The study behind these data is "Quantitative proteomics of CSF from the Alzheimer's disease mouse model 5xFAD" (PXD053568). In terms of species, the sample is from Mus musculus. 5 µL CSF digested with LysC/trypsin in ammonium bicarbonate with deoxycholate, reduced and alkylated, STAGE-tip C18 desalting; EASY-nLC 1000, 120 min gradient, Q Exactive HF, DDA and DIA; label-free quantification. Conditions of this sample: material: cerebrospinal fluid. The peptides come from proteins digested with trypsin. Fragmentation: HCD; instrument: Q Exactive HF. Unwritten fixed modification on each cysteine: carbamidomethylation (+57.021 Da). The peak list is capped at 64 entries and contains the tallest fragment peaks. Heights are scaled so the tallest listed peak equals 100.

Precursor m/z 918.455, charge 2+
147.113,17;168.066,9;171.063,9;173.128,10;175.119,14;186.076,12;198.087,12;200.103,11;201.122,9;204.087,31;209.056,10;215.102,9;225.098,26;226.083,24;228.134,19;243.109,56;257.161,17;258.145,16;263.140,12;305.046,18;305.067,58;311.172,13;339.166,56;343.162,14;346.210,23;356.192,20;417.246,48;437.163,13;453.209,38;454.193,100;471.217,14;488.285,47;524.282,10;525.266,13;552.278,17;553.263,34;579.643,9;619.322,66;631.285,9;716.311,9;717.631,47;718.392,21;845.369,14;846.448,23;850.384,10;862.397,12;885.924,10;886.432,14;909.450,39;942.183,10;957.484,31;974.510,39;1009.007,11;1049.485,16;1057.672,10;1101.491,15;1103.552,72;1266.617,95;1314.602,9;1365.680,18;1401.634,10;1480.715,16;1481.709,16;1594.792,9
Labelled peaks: 147.113 is y1 +K, 346.210 is y3 +AQ, 417.246 is y4 +A, 488.285 is y5 +A, 619.322 is y6 +M, 718.392 is y7 +V, 846.448 is y8 +Q, 974.510 is y9 +Q, 1103.552 is y10 +E, 552.278 is y10^2, 1266.617 is y11 +Y, 1365.680 is y12 +V, 1480.715 is y13 +D, 243.109 is b2 +QN, 356.192 is b3 +L, 471.217 is b4 +D, 862.397 is b7 +VYE, 257.161 is y2-H2O, 258.145 is y2-NH3, 957.484 is y9-NH3, 225.098 is b2-H2O, 226.083 is b2-NH3, 339.166 is b3-NH3, 453.209 is b4-H2O, 454.193 is b4-NH3, 553.263 is b5-NH3, 845.369 is b7-NH3, 1101.491 is b9-NH3, 1401.634 is b12-H2O, 909.450 is precursor-H2O^2, 200.103 is int(AQ), 215.102 is int(DV), 228.134 is int(NL), 263.140 is int(VY), 343.162 is int(NLD), 1481.709 is y13+i
Peptide call: QNLDVYEQQVMAAAQK
How sure: very strong, 99%
Molecular formula: C78H126N22O27S; Share of listed intensity explained: 73%; Cleavages seen: 13 of 15; Source protein: Biotinidase (Btd, Q8CIF4); Residues: 65-80; Species: Mus musculus